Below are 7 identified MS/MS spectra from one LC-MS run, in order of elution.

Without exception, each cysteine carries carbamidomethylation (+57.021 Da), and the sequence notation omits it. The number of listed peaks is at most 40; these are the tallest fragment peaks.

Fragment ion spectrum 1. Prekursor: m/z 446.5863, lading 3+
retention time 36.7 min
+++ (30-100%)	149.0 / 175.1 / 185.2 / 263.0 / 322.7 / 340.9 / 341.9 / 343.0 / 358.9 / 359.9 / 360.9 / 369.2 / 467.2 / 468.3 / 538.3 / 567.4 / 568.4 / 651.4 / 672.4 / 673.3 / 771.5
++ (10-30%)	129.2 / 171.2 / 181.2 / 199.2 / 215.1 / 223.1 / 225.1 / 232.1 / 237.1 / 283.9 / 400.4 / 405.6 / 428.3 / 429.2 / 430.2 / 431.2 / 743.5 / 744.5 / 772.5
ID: DGRVPFVVVHGR, 0.99
Formula: C60H96N20O15
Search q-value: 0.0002
Neutral mass: 1336.737 Da
Peak identities:
y1 175.1
y3++ 185.2
y2-NH3 or b4++ 215.1
y6+++ 223.1
y2 232.1
y3 369.2
b4 428.3
y4 468.3
y5 567.4
b6 672.4
b6 isotope 673.3
b7 771.5

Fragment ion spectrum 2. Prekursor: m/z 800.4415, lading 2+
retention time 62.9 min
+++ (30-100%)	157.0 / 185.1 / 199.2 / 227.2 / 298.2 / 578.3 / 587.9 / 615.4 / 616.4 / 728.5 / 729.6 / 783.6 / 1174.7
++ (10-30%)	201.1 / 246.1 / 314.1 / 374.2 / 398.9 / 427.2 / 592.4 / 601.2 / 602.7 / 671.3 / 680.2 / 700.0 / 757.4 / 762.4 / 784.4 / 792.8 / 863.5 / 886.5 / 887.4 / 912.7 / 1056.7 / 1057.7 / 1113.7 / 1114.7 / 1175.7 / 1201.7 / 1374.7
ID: AITNSGGSLALPTIER, 0.90
Formula: C68H118N20O24
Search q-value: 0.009
Neutral mass: 1598.868 Da
Peak identities:
b2 185.1
y12++ or b7 601.2
y5 615.4
b8-NH3 671.3
y6 728.5
y8 912.7
y10 1056.7
y11 1113.7

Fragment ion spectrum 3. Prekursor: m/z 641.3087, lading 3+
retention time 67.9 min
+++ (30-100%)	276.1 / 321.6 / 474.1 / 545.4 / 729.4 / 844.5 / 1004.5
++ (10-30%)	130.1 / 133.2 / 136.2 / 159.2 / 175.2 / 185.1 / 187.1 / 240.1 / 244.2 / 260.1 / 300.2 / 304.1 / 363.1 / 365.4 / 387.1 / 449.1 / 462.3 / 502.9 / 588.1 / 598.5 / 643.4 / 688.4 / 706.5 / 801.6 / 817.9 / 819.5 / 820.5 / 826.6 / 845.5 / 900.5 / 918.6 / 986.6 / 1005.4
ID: EKFDWIVCDSPAGIER, 0.99
Formula: C85H128N22O27S
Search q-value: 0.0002
Neutral mass: 1920.904 Da
Peak identities:
imm W 159.2
y1 175.2
b2-H2O 240.1
y2 304.1
y6++ 321.6
y7++ 365.4
y4 474.1
y9++ 502.9
y5 545.4
y15+++ 598.5
b5-H2O 688.4
b5 706.5
y7 729.4
b6 819.5
b6 isotope 820.5
y8 844.5
y8 isotope 845.5
b7-H2O 900.5
b7 918.6
y9 1004.5
y9 isotope 1005.4

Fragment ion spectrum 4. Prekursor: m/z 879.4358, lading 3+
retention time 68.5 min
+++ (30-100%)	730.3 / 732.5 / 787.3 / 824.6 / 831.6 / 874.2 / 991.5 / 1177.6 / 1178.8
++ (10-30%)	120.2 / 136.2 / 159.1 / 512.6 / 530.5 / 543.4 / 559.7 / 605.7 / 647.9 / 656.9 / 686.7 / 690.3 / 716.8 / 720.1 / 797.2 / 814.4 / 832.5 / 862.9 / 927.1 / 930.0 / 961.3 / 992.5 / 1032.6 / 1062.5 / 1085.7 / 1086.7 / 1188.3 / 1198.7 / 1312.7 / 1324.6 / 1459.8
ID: IREDATVENGLNFWCVSDNLRK, 0.90
Formula: C113H178N34O37S
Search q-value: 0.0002
Neutral mass: 2635.286 Da
Peak identities:
imm F 120.2
imm W 159.1
y4 530.5
b10++ 543.4
b12-H2O++ 647.9
b12++ 656.9
y11++ 720.1
b13++ 730.3
y6 732.5
y7 831.6
y7 isotope 832.5
y8 991.5
y8 isotope 992.5
b10 1085.7
b10 isotope 1086.7
y9 1177.6
b11 1198.7
b12 1312.7
y10 1324.6
b13 1459.8

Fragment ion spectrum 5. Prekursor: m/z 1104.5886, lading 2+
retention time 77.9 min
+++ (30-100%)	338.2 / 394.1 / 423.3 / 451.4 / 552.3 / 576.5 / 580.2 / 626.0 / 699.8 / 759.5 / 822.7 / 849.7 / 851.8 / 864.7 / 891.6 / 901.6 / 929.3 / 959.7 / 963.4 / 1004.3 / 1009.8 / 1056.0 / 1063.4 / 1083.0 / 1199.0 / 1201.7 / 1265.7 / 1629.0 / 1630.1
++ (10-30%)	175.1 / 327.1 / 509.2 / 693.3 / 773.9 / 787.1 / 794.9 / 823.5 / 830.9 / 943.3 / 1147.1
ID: LSHLEPVSTVWSLPGISTER, 0.90
Formula: C99H158N26O31
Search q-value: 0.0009
Neutral mass: 2207.163 Da
Peak identities:
y1 175.1
b3 338.2
a4 423.3
b4 451.4
b5 580.2
y7 759.5
b14++ 773.9
y9 959.7
y15 1629.0
y15 isotope 1630.1

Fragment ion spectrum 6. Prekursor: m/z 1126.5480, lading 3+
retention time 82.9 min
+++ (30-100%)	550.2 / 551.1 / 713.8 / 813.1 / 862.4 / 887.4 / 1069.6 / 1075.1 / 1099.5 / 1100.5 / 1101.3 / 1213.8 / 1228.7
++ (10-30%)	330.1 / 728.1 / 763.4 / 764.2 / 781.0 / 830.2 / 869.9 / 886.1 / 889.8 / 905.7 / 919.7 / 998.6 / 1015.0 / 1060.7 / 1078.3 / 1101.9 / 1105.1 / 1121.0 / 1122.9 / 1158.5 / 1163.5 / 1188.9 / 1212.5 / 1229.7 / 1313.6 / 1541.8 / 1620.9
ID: VEDALSAARDEAPEAVVLDITLPDGSGHDVCR, 0.90
Formula: C141H229N41O53S
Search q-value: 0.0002
Neutral mass: 3376.622 Da
Peak identities:
y10++ 550.2
y13++ 713.8
b14++ 728.1
b15++ 763.4
b16++ 813.1
y7 830.2
b17++ 862.4
y8 887.4
y10 1099.5
y10 isotope 1100.5
precursor-H2O+++ 1121.0
b23++ 1188.9
y11 1212.5
b12 1228.7
b12 isotope 1229.7
y12 1313.6
y14 1541.8

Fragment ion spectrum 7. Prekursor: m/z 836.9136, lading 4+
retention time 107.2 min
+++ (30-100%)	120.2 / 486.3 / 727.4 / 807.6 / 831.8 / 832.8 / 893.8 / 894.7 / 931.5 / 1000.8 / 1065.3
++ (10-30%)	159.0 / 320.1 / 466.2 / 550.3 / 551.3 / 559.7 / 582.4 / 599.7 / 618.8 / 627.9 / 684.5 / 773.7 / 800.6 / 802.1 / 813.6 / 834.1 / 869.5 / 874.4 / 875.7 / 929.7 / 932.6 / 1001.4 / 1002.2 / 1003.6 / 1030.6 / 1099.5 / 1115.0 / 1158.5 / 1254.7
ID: HFLAEEFGVSVEDVTAFVLGGHGDDMVPLTR, 0.99
Formula: C150H226N38O47S
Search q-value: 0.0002
Neutral mass: 3343.625 Da
Peak identities:
imm F 120.2
b8++ 466.2
y4 486.3
b10++ 559.7
y12++ 627.9
y13++ 684.5
b6 727.4
b23+++ 800.6
y15++ 807.6
y7-H2O 813.6
y16-H2O++ 834.1
b7 874.4
y17++ 893.8
b8 931.5
b8 isotope 932.6
y19++ 1000.8
y9 1003.6
b9 1030.6
y20++ 1065.3
b10-H2O 1099.5
y21++ 1115.0
y22++ 1158.5
y12 1254.7

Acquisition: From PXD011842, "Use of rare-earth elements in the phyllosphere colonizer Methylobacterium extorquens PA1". The sample comes from Methylorubrum extorquens PA1. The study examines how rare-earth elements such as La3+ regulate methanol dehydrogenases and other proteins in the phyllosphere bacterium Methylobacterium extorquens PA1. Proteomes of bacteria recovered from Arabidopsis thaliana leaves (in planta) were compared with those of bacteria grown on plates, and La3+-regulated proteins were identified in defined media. The proteins had been digested by trypsin. The measurements used Orbitrap Fusion as the mass spectrometer and HCD for fragmentation. Fragments were measured at unit resolution, so match them within 0.5 m/z.